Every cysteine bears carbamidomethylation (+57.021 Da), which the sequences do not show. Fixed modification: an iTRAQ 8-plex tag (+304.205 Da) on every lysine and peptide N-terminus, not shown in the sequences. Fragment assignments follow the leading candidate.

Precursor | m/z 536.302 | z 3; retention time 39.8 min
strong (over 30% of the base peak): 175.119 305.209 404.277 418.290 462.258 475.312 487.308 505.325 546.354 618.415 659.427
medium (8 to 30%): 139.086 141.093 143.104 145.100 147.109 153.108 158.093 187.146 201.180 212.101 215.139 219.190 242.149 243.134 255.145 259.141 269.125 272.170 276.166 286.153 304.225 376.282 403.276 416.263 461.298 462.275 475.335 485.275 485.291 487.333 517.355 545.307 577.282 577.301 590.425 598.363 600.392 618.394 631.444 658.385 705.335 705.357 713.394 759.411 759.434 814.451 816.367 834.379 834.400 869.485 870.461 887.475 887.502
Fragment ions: 175.119 (y1 +R), 272.170 (y2 +P), 485.291 (y4 +VN), 598.363 (y5 +L), 713.394 (y6 +D), 814.451 (y7 +T), 404.277 (b1 +V), 517.355 (b2 +L), 158.093 (y1-NH3), 255.145 (y2-NH3), 376.282 (a1), 305.209 (intact tag)
Leading candidate: VLFETDLVNPR (confidence 95%)
Modified residues: only the fixed ones
Chemical formula: C66[13C]7H119N18[15N]O21
Calculated monoisotopic mass: 1605.9033 Da
Bonds covered: 8 of 10
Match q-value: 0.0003
Protein match: Nidogen 1 (NID1, A0ABI7YTU5)
Protein positions: 1054-1064
Neutral mass: 1605.884 Da

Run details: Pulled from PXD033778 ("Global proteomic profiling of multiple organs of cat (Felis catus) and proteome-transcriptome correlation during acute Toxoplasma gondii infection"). Source species: Felis catus. Enzymatic digestion was performed using trypsin. The instrument in this experiment was TripleTOF 5600.